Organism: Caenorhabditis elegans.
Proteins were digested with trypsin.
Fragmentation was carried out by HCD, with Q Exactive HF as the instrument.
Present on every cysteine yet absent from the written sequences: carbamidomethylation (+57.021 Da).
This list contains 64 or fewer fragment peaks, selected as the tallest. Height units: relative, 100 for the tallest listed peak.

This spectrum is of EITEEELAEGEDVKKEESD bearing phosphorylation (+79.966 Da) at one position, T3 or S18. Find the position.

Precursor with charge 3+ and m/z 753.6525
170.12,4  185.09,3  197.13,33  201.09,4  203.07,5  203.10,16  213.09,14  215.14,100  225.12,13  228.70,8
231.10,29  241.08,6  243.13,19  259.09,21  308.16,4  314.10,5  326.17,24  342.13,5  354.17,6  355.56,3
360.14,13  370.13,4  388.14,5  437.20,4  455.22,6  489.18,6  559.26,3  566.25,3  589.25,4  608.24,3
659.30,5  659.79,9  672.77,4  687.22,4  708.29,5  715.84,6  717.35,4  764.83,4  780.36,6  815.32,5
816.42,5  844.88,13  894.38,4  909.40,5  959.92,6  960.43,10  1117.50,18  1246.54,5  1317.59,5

Modification at S18 explains y12^2 at 708.29, y13^2 at 764.83 and y6 at 815.32; modification at T3 does not. S18 carries the modification: EITEEELAEGEDVKKEES[Phospho]D.

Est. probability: 0.99
Interpreted peaks:
int. AE	201.09
y2-98	203.07
int. TE-28	203.10
int. TE-18	213.09
a2	215.14
b2-18	225.12
int. TE	231.10
int. EE-18	241.08
b2	243.13
int. EE	259.09
b3-18	326.17
int. TEE-18	342.13
int. TEE	360.14
int. EEE-18	370.13
int. EEE	388.14
b4-18	455.22
int. TEEE	489.18
y10-98^2	559.26
y5-98	589.25
y10^2	608.24
y12-98^2	659.30
y11^2	672.77
y5	687.22
y12^2	708.29
y13-98^2	715.84
y6-98	717.35
y13^2	764.83
y14-98^2	780.36
y6	815.32
y7-98	816.42
y15-98^2	844.88
y16-98^2	909.40
y17-98^2	959.92
y17-98^2 iso1	960.43
y10-98	1117.50
y11-98	1246.54
y12-98	1317.59